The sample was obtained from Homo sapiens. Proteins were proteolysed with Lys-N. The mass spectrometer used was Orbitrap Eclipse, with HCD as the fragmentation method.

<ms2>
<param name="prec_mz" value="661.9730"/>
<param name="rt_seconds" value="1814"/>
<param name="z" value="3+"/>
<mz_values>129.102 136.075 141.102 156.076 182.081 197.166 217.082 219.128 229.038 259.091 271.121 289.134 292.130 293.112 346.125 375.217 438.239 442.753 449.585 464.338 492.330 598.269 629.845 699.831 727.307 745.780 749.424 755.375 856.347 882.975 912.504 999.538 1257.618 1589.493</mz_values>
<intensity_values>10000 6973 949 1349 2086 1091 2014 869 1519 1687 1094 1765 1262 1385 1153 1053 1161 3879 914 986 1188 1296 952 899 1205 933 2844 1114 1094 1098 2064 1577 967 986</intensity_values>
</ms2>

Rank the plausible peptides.
KIIHEAGYSEEEC(cam)KQY [confident, 99%]

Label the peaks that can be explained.
136.08 imm Y, 749.42 b7, 182.08 y1, 912.50 b8, 217.08 int. SE, 289.13 int. C(cam)K, 259.09 int. EE, 999.54 b9, 293.11 y2-NH3, 598.27 y4, 292.13 y2-H2O, 727.31 y5, 492.33 b4, 438.24 y3, 346.13 int. SEE, 856.35 y6, 375.22 b7^2, 464.34 a4, 1257.62 b11

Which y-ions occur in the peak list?
y1, y3, y4, y5 and y6.

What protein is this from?
Guanine nucleotide-binding protein G(i) subunit alpha-1 (GNAI1, P63096), residues 54 to 69.

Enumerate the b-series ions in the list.
b4, b7, b8, b9 and b11.

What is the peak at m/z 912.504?
The ion b8 accounts for m/z 912.504: the first 8 residues (KIIHEAGY), charge 1+.